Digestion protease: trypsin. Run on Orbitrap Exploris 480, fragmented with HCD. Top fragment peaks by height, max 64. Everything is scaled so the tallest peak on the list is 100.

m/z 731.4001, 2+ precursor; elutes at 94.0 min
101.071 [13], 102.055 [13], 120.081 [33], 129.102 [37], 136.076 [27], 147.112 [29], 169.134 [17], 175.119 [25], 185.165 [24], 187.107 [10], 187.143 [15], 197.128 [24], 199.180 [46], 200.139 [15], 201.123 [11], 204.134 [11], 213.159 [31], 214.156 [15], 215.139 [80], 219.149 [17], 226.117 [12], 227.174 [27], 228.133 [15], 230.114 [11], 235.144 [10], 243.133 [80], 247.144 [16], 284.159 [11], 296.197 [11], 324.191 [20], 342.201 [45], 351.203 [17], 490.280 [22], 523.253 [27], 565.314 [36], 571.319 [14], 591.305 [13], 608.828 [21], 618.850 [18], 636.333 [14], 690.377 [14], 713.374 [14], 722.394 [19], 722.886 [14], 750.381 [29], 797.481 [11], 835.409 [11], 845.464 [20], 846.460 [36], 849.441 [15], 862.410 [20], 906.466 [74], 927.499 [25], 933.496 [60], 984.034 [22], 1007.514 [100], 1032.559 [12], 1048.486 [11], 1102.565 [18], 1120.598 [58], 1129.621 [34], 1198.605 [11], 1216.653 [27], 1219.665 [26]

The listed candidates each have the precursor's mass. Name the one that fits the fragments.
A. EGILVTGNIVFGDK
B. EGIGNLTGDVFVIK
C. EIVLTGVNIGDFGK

Option: C; peptide: EIVLTGVNIGDFGK. Number of matched b and y ions: 2 for A, 1 for B and 13 for C.

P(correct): 99%
Annotated peaks: 147.112 -> y1+; 204.134 -> y2+; 351.203 -> y3+; 523.253 -> y5+; 636.333 -> y6+; 750.381 -> y7+; 849.441 -> y8+; 906.466 -> y9+; 1007.514 -> y10+; 1120.598 -> y11+; 1219.665 -> y12+; 243.133 -> b2+; 342.201 -> b3+; 129.102 -> y1-H2O+; 187.107 -> y2-NH3+; 324.191 -> b3-H2O+; 102.055 -> a1+; 215.139 -> a2+; 722.394 -> p-H2O++; 722.886 -> p-NH3++; 185.165 -> int(IV-CO); 200.139 -> int(NI-CO); 213.159 -> int(IV); 228.133 -> int(NI); 120.081 -> imm(F)
Another precursor seems to contribute: FVSPVSGVVTSVER (2+, m/z 731.90): 175.119 -> y1+; 247.144 -> b2+; 591.305 -> y5+; 690.377 -> y6+; 846.460 -> y8+; 933.496 -> y9+; 1129.621 -> y11+; 1216.653 -> y12+